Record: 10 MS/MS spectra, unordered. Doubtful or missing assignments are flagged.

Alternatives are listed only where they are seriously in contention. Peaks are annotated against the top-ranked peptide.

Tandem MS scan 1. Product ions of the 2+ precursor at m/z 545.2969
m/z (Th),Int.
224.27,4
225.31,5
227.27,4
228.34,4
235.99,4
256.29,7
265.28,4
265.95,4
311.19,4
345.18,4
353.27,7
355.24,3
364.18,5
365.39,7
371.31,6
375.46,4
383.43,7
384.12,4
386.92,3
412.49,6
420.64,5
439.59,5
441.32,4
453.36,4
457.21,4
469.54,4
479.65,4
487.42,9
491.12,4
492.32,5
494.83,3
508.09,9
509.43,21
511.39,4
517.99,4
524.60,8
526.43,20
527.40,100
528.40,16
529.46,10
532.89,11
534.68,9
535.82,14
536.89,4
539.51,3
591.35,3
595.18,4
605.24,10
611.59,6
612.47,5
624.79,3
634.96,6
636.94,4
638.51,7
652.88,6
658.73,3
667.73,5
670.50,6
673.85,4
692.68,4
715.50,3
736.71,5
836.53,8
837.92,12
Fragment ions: nothing assigned
Top candidate: none found

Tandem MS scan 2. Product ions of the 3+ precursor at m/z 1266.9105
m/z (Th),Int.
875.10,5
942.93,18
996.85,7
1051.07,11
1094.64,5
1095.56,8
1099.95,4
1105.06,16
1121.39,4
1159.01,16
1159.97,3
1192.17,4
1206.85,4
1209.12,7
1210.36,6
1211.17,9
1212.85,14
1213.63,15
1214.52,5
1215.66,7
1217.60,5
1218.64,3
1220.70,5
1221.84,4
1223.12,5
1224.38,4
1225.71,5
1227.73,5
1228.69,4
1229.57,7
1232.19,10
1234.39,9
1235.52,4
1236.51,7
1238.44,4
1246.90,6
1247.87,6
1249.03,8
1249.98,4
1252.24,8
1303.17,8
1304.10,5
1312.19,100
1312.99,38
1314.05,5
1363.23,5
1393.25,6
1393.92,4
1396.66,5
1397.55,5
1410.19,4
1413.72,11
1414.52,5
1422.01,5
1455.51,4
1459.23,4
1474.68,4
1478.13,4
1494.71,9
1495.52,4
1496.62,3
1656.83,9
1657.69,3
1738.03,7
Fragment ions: nothing assigned
Top candidate: unidentified

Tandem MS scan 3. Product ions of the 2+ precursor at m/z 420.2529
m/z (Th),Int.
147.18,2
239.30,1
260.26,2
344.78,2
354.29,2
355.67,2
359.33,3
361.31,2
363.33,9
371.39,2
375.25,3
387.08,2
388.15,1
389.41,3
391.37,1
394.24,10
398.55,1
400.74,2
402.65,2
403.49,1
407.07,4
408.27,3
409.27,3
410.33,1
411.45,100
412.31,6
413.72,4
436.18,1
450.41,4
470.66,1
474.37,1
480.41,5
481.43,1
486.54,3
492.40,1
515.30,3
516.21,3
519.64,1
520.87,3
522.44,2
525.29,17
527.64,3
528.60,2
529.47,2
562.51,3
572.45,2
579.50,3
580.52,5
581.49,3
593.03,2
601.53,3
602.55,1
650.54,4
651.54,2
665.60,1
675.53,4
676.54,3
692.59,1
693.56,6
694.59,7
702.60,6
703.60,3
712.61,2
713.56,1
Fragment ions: 260.26 (y2+) | 486.54 (y4+) | 601.53 (y5+) | 702.60 (y6+) | 580.52 (b5+) | 693.56 (b6+) | 562.51 (b5-H2O+) | 675.53 (b6-H2O+) | 411.45 (p-H2O++) | 602.55 (y5+ isotope) | 676.54 (b6-H2O+ isotope) | 703.60 (y6+ isotope)
Top candidate: HTDLLLK, toss-up, 40% or none of these, toss-up, 60%

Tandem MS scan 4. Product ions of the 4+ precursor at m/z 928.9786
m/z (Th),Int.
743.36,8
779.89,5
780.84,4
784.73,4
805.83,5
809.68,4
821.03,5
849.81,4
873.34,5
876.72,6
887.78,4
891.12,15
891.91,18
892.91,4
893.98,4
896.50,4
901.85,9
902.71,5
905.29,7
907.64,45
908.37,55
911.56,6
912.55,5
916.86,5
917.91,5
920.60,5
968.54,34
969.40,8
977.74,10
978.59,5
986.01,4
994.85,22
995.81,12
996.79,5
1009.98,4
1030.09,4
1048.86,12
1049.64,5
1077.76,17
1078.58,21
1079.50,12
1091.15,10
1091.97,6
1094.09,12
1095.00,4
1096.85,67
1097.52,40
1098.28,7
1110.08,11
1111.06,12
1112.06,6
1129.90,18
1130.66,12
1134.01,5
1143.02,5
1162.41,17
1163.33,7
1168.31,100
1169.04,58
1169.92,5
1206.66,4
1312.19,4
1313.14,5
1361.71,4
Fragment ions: nothing assigned
Top candidate: VIDVGSGRPLPPNQQGEIWIHGPTIMDGYLNNPK, toss-up, 40% or none of these, toss-up, 60%

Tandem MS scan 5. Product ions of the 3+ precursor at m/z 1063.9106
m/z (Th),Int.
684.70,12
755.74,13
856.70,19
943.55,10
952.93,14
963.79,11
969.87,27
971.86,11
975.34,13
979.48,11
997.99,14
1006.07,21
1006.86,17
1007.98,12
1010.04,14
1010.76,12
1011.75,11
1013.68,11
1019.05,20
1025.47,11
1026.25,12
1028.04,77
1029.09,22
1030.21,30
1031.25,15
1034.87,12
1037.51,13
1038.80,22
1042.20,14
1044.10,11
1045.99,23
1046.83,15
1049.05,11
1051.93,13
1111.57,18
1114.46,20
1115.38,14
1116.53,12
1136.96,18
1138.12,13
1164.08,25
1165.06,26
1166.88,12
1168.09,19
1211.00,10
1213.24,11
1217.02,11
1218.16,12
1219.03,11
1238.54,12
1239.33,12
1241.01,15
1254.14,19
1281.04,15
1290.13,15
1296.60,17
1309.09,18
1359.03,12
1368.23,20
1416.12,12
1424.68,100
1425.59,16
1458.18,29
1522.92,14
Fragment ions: 684.70 (y6+) | 755.74 (y7+) | 856.70 (y8+) | 969.87 (y9+) | 1241.01 (y12+) | 1038.80 (b9+) | 1111.57 (b20++) | 1254.14 (b23++) | 1424.68 (b26++) | 1166.88 (b10+ or y11-NH3+) | 1168.09 (b21++ or y22-H2O++)
Top candidate: VM(ox)SYILDAEKPDLVVFLGDVLTANNLPVK, toss-up, 45% or none of these, toss-up, 55%

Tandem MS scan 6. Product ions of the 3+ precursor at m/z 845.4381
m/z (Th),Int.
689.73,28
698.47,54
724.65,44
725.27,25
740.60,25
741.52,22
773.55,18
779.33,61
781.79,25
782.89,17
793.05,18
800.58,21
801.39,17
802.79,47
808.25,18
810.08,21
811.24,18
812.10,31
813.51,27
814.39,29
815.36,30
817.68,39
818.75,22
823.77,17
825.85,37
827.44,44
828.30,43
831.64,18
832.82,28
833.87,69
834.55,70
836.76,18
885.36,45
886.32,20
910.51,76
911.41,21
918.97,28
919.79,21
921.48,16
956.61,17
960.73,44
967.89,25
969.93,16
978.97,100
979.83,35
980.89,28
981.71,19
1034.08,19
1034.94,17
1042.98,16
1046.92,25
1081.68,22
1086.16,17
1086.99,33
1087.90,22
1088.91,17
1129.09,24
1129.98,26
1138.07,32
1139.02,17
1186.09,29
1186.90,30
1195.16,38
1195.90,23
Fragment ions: 698.47 (y7+) | 978.97 (y17++) | 1086.16 (y19++) | 802.79 (y21+++) | 918.97 (b15++) | 1138.07 (b20++) | 724.65 (y13++ or y19+++)
Top candidate: EAYSQHEELGYFIIRPGGLLNK, toss-up, 60% or none of these, toss-up, 40%

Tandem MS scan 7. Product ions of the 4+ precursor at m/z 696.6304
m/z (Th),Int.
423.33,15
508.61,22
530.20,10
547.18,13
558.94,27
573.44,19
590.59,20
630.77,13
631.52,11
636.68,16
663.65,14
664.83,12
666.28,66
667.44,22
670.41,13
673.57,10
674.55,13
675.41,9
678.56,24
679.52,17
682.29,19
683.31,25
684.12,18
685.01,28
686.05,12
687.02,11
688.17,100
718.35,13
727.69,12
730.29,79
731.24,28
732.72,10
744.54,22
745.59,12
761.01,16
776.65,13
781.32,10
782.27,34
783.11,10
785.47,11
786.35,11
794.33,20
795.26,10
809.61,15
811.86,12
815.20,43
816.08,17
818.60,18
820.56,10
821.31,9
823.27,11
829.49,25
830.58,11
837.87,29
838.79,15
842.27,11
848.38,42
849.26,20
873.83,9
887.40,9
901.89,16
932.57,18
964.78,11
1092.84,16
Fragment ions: 666.28 (y11++) | 730.29 (y13++) | 815.20 (y23+++) | 727.69 (b15++) | 820.56 (b16++) | 423.33 (b4-H2O+ or y7++)
Top candidate: ELVVLSHGFGASQGAWEGLLPHLLPR, likely, 65% or none of these, long shot, 35%

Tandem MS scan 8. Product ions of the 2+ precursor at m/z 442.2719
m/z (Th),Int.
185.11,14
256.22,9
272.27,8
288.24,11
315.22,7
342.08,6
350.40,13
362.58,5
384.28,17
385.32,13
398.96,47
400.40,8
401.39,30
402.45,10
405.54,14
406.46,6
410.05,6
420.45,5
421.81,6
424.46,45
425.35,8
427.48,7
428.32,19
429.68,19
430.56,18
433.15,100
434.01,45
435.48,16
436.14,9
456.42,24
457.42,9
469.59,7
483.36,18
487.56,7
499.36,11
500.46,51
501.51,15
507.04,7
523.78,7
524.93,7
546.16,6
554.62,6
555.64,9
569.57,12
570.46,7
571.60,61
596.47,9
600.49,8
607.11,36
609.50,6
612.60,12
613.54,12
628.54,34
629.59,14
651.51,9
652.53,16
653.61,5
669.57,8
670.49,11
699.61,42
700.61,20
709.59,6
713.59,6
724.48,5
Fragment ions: 272.27 (y2+) | 401.39 (y3+) | 500.46 (y4+) | 628.54 (y5+) | 699.61 (y6+) | 350.40 (y6++) | 185.11 (b2+) | 256.22 (b3+) | 612.60 (b6+) | 709.59 (b7+) | 384.28 (b4+ or y3-NH3+) | 483.36 (b5+ or y4-NH3+) | 433.15 (p-H2O++) | 402.45 (y3+ isotope) | 501.51 (y4+ isotope) | 629.59 (y5+ isotope) | 700.61 (y6+ isotope)
Top candidate: ALAKVEPR, very likely, 95%
Matched intensity: 40%

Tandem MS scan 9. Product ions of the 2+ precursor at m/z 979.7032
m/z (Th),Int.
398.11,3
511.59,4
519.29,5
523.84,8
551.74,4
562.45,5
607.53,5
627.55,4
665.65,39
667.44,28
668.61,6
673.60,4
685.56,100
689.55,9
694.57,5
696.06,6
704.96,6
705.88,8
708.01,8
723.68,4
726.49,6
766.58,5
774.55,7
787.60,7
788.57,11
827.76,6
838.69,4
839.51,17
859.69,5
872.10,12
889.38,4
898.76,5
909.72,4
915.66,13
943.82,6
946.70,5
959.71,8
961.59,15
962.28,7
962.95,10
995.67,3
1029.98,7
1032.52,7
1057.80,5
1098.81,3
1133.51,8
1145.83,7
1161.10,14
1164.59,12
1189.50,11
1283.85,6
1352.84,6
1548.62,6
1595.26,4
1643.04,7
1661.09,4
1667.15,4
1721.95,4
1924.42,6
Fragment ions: nothing assigned
Top candidate: no peptide assigned

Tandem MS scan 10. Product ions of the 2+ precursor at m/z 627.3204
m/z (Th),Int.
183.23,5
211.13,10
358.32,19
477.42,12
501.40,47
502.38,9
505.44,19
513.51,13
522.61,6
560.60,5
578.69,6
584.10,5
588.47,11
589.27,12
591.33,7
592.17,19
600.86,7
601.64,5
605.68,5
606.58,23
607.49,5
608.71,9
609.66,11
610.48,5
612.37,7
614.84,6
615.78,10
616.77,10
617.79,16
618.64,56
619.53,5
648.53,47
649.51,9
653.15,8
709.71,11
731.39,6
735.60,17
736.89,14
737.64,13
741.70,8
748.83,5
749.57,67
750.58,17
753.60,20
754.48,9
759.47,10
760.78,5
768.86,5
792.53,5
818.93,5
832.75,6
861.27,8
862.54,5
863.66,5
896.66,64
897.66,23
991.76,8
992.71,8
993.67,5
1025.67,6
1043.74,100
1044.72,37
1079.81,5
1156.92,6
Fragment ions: 501.40 (y4+) | 648.53 (y5+) | 749.57 (y6+) | 896.66 (y7+) | 1043.74 (y8+) | 522.61 (y8++) | 358.32 (b3+) | 505.44 (b4+) | 606.58 (b5+) | 753.60 (b6+) | 1079.81 (b9+) | 1025.67 (y8-H2O+) | 513.51 (y8-H2O++) | 588.47 (b5-H2O+) | 735.60 (b6-H2O+) | 832.75 (b7-H2O+) | 183.23 (a2+) | 477.42 (a4+) | 618.64 (p-H2O++) | 502.38 (y4+ isotope) | 607.49 (b5+ isotope) | 649.51 (y5+ isotope) | 750.58 (y6+ isotope) | 754.48 (b6+ isotope) | 897.66 (y7+ isotope) | 1044.72 (y8+ isotope)
Top candidate: PLFFTFPNDR, very likely, 90%
Matched intensity: 68%

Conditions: Species sampled: Selaginella moellendorffii. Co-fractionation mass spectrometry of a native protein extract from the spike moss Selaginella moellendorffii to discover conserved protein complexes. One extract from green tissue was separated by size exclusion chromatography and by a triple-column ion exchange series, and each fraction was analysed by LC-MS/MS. Proteolysis: trypsin. Instrument of acquisition: Orbitrap Fusion Lumos. Fragments were measured at unit resolution, so match them within 0.5 m/z.